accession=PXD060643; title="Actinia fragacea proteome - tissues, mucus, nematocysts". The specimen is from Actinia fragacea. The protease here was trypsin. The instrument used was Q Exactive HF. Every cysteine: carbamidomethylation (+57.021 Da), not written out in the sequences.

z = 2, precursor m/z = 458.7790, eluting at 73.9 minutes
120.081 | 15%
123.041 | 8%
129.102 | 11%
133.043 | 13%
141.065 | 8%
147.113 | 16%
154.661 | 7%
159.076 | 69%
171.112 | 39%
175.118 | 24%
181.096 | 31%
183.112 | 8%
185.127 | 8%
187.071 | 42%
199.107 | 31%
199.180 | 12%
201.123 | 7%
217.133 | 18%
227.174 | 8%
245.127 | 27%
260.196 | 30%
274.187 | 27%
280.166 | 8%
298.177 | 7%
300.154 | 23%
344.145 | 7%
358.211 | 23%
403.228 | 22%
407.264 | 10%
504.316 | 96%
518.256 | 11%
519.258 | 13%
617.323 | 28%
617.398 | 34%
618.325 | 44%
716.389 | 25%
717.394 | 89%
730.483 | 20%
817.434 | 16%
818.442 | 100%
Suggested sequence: DALLPFLK
Match confidence: 99%
Modifications: none; Chemical formula: C45H73N9O11; Calculated monoisotopic mass: 915.5430 Da; Mass error: +0.5 ppm; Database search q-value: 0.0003; Protein match: Uncharacterized protein LOC116306438 (LOC116306438, A0A6P8J494); Residues: 6-13; Observed mass: 915.543 Da
Annotation: 504.32: y4, 159.08: a2, 187.07: b2, 617.40: y5, 260.20: y2, 300.15: b3, 358.21: int LPF, 730.48: y6, 147.11: y1, 120.08: immonium F, 129.10: y1-H2O, 407.26: y3